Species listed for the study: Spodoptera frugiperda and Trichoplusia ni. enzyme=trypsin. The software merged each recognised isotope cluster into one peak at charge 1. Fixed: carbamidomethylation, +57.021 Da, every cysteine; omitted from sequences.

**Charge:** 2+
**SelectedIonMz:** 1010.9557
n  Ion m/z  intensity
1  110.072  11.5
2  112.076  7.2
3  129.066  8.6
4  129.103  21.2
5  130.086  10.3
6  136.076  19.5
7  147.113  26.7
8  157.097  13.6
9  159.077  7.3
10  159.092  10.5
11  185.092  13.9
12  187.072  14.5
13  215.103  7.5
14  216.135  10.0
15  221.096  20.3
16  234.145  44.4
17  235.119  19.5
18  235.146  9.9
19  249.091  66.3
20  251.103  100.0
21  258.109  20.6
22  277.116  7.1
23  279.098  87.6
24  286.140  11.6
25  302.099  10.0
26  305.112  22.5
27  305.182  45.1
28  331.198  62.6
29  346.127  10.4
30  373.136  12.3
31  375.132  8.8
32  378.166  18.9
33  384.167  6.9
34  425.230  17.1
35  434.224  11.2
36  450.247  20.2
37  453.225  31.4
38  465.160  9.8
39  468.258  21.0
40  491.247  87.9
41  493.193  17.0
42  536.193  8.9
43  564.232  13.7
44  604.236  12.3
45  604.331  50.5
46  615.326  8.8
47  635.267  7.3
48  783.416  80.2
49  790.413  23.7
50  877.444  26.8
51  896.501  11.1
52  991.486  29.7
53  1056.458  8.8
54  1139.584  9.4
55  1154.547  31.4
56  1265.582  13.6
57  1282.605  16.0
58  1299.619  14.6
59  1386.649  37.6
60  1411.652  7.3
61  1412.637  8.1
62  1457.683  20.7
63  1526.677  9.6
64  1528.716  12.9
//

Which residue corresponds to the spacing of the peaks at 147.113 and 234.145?
Gap 87.032: serine (S), residue mass 87.032.

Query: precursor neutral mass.
2019.897 Da, found by subtracting 1.00728 from the m/z and multiplying the difference by 2.

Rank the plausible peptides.
1) DYVDAASCENLPAFHPSK, probability 99%

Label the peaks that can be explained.
110.072 = immonium H, 129.103 = y1-H2O+, 130.086 = y1-NH3+, 136.076 = immonium Y, 147.113 = y1+, 157.097 = internal PS-CO, 159.077 = internal AS, 185.092 = internal PS, 187.072 = internal DA, 215.103 = internal VD, 216.135 = y2-H2O+, 234.145 = y2+, 235.119 = internal HP, 235.146 = y2+ isotope, 251.103 = a2+, 258.109 = internal DAA, 279.098 = b2+, 286.140 = internal VDA, 331.198 = y3+, 378.166 = b3+, 450.247 = y4-H2O+, 453.225 = internal PAFH, 468.258 = y4+, 493.193 = b4+, 564.232 = b5+, 615.326 = y5+, 635.267 = b6+, 783.416 = y7+, 896.501 = y8+, 1139.584 = y10+, 1299.619 = y11+, 1386.649 = y12+, 1457.683 = y13+, 1528.716 = y14+

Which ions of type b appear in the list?
b2, b3, b4, b5 and b6.

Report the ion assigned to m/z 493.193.
What appears at m/z 493.193 is b4+, namely the first 4 residues (DYVD), charge 1+.

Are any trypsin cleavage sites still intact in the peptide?
Zero missed sites.

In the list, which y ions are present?
y1, y2, y3, y4, y5, y7, y8, y10, y11, y12, y13 and y14.